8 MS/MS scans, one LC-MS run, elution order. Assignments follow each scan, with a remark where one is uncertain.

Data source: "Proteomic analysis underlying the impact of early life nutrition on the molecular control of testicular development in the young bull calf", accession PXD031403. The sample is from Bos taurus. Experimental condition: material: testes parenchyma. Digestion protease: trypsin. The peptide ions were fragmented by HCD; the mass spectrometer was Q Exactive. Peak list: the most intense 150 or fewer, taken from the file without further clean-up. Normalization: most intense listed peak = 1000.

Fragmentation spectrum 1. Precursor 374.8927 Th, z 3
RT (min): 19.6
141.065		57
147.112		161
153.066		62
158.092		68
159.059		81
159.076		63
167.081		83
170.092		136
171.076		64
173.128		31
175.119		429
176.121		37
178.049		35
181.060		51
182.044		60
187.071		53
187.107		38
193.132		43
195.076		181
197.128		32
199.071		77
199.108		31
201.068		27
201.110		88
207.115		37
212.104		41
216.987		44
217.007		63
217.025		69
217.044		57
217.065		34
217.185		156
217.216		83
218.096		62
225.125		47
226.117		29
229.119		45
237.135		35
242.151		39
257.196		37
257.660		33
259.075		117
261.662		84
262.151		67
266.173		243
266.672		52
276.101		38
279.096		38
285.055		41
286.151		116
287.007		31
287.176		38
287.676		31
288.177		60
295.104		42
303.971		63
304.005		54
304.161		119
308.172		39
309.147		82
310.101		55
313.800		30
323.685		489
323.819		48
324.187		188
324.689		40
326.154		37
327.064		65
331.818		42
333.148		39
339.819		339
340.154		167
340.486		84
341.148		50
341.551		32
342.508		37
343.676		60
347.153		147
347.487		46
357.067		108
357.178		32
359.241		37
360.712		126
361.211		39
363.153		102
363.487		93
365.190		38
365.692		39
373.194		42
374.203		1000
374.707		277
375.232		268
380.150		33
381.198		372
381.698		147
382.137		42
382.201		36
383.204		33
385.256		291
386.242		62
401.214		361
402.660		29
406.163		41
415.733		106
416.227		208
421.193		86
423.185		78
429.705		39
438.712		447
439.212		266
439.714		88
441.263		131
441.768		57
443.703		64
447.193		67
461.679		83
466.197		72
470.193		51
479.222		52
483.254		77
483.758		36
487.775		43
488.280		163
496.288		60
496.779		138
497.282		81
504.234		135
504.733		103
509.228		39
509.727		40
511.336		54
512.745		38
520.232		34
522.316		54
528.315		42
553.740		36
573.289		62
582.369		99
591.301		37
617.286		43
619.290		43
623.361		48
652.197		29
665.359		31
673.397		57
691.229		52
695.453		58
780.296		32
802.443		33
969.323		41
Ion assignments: 147.112 is y1 +K, 511.336 is y4 +HVK, 582.369 is y5 +A, 695.453 is y6 +I, 441.263 is y8(2+) +GE, 242.151 is b2 +LQ, 257.196 is y2-H2O, 496.288 is y9-H2O(2+), 496.779 is y9-NH3(2+), 225.125 is b2-NH3, 415.733 is b8-H2O(2+), 416.227 is b8-NH3(2+), 441.768 is y8(2+) isotope, 497.282 is y9-NH3(2+) isotope
Rank 1: LQGEIAHVKK
Confidence: 45%
Close rivals: something unlisted - 55%

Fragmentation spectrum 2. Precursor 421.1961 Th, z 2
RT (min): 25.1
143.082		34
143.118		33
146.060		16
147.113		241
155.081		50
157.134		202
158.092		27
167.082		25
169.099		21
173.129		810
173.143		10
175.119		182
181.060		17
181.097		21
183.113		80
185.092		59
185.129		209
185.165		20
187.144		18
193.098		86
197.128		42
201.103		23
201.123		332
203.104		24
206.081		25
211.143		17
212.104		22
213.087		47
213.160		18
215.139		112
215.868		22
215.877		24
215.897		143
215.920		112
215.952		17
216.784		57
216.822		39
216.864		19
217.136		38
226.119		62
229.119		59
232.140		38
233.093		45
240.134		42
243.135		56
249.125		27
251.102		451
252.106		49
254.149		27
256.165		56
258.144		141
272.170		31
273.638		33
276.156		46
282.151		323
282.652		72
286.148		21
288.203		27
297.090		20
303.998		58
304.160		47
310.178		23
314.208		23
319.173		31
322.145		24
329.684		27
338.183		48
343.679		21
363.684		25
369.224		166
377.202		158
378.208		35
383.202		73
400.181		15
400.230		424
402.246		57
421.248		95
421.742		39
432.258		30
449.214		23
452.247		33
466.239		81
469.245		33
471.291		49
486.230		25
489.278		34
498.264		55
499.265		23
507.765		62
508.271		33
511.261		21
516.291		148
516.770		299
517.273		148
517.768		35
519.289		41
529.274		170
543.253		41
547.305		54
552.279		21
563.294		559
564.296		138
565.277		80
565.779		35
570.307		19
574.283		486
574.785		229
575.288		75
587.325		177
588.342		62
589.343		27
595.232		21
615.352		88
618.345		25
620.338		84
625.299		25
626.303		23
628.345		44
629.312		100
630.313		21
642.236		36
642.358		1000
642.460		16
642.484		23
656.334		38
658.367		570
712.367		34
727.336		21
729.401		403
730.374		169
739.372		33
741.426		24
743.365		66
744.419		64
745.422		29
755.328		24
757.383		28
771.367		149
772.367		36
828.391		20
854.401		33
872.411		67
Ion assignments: 175.119 is y1 +R, 272.170 is y2 +P, 369.224 is y3 +P, 498.264 is y4 +E, 629.312 is y5 +M, 363.684 is y6(2+) +P, 213.087 is b2 +DP, 158.092 is y1-NH3, 185.092 is a2, 499.265 is y4 isotope, 630.313 is y5 isotope
Rank 1: DPMEPPR
Confidence: 70%
Close rivals: DPYSFGR - 15%; something unlisted - 15%
More than one sequence is compatible with the scan.
Likely also present: LDEREAGITEK (3+, m/z 420.89): 147.113 is y1, 229.119 is b2, 276.156 is y2, 377.202 is y3, 547.305 is y5, 618.345 is y6, 771.367 is b7

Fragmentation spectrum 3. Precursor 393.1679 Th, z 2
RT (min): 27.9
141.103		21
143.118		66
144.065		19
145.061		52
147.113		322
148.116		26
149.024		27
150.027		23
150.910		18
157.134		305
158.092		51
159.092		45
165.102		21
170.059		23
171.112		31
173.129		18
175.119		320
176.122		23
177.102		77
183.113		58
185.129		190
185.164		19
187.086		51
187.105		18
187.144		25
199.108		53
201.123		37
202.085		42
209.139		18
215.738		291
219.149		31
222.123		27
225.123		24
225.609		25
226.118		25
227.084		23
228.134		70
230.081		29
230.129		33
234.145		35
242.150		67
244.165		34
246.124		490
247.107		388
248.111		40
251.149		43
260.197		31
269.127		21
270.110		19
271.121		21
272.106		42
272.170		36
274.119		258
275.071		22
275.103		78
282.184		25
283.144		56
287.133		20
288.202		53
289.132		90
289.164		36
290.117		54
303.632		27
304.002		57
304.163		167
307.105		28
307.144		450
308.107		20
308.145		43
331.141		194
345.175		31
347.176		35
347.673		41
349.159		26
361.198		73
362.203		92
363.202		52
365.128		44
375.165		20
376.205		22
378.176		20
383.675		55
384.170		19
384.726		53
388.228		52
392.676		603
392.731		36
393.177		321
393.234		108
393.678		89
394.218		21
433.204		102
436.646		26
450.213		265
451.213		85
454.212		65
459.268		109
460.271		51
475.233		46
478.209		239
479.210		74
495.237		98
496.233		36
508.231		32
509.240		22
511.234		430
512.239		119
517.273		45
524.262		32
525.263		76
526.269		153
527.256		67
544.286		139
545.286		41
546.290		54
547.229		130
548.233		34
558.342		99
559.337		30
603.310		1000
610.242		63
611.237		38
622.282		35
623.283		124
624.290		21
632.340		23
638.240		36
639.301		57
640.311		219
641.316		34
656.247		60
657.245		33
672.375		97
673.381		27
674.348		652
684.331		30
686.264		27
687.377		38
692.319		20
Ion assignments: nothing assigned
Rank 1: unidentified

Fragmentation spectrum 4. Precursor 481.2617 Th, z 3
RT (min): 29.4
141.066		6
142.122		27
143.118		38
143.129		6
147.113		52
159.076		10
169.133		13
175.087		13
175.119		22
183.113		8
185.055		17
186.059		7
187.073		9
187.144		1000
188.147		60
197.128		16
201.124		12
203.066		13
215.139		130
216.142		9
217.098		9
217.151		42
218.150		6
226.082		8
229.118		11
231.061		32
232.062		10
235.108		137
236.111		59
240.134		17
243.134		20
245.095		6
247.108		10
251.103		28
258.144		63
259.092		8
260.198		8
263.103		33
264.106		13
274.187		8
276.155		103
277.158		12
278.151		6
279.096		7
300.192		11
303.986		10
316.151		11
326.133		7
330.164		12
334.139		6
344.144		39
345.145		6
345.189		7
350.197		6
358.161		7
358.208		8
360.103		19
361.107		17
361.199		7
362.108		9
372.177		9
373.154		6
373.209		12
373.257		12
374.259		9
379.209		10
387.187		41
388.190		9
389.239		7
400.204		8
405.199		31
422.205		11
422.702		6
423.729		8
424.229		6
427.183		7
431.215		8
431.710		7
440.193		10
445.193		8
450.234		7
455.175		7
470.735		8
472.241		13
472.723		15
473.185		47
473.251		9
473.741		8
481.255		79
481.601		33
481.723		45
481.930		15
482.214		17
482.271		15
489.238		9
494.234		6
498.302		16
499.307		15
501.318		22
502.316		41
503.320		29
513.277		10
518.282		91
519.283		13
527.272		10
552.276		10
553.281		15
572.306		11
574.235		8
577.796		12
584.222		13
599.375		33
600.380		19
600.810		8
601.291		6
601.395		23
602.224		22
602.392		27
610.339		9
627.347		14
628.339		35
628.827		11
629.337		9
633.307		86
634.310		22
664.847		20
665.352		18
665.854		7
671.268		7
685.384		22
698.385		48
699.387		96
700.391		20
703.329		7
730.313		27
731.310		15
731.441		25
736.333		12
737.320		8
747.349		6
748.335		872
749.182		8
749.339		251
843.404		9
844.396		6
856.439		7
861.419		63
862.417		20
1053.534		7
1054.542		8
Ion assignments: nothing assigned
Rank 1: not identified
Part of the spectrum fits: TIDDLEEK (2+, m/z 481.74): 147.113 is y1, 215.139 is b2, 276.155 is y2, 330.164 is b3, 405.199 is y3, 445.193 is b4, 518.282 is y4, 633.307 is y5, 748.335 is y6, 861.419 is y7

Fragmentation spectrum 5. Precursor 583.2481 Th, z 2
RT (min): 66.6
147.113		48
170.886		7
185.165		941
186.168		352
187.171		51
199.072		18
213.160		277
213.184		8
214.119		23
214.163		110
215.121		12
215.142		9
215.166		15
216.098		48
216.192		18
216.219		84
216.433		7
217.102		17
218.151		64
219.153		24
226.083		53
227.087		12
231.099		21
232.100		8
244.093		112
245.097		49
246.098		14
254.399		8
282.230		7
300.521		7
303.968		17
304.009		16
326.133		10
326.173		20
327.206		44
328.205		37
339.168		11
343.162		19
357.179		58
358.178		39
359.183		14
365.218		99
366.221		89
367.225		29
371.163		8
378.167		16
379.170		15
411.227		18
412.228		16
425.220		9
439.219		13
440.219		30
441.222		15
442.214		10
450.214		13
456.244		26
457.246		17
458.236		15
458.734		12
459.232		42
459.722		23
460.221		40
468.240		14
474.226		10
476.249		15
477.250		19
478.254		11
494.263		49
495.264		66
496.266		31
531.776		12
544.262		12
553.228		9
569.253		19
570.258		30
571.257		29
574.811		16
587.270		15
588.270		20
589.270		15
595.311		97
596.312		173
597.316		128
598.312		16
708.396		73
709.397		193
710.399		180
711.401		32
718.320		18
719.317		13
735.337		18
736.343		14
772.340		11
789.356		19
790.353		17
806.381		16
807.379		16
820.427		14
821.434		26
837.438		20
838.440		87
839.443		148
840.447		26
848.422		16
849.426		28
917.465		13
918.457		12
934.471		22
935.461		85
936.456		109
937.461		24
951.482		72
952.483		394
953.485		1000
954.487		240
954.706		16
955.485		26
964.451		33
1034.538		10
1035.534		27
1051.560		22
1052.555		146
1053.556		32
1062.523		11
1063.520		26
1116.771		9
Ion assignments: nothing assigned
Rank 1: not identified

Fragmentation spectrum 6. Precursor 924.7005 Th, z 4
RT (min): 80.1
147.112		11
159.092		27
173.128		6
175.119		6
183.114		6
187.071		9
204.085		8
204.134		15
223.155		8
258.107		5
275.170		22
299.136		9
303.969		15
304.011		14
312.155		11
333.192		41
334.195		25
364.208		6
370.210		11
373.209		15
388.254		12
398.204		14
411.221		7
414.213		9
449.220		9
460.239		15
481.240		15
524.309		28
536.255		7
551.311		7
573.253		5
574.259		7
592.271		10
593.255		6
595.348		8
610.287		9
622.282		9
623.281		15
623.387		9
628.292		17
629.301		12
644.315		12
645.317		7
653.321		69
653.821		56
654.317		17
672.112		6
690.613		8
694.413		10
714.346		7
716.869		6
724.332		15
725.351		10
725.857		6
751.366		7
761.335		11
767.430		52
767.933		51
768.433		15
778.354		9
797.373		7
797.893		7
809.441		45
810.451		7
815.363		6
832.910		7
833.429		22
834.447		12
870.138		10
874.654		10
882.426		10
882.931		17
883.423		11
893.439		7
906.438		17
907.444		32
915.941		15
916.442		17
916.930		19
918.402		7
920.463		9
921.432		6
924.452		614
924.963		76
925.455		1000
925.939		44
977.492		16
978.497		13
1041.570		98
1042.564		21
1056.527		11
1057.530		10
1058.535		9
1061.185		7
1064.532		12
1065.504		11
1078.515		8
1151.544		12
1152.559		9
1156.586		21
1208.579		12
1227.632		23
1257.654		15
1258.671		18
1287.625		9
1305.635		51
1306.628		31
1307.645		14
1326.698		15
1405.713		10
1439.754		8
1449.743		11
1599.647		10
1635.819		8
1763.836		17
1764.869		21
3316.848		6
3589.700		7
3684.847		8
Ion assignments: nothing assigned
Rank 1: no confident match

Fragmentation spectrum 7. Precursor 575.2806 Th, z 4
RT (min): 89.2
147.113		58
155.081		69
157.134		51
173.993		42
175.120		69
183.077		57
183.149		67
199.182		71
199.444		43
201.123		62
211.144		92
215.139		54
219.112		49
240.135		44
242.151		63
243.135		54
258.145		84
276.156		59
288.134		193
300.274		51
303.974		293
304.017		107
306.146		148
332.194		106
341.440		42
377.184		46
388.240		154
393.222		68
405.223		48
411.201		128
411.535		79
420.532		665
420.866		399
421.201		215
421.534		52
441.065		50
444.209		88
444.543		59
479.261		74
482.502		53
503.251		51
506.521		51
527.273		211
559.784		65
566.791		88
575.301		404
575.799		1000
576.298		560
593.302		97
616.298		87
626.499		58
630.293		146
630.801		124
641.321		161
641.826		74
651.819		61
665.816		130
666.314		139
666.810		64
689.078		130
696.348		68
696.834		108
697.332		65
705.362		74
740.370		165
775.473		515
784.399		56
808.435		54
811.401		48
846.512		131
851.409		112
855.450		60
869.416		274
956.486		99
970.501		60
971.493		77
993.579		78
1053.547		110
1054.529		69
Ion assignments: nothing assigned
Rank 1: not identified

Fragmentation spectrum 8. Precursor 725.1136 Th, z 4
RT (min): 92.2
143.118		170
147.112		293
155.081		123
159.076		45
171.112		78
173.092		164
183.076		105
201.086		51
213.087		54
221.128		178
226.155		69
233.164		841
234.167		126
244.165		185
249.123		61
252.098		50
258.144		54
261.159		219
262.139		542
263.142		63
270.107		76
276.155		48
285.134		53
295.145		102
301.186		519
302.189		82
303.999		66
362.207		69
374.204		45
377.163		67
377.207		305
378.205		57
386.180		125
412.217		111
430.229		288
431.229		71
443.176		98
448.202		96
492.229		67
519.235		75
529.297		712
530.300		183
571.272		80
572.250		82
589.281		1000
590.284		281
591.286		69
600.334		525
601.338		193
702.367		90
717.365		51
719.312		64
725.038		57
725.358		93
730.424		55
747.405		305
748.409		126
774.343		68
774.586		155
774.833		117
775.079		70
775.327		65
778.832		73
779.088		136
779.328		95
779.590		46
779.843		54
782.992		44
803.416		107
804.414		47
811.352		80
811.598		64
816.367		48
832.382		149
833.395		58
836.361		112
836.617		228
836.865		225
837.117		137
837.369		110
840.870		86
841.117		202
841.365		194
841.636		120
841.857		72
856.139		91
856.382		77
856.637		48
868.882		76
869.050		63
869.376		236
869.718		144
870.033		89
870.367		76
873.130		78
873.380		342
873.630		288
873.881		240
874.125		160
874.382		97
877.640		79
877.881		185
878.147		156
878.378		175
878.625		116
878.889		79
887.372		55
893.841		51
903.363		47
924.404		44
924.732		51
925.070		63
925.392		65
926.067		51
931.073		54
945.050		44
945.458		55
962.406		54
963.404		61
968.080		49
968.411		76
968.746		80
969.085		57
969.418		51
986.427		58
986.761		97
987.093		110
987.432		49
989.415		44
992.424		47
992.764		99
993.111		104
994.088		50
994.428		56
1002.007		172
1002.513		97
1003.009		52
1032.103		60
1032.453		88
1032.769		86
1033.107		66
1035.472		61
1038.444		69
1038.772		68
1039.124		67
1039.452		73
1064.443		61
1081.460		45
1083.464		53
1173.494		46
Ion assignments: nothing assigned
Rank 1: no peptide assigned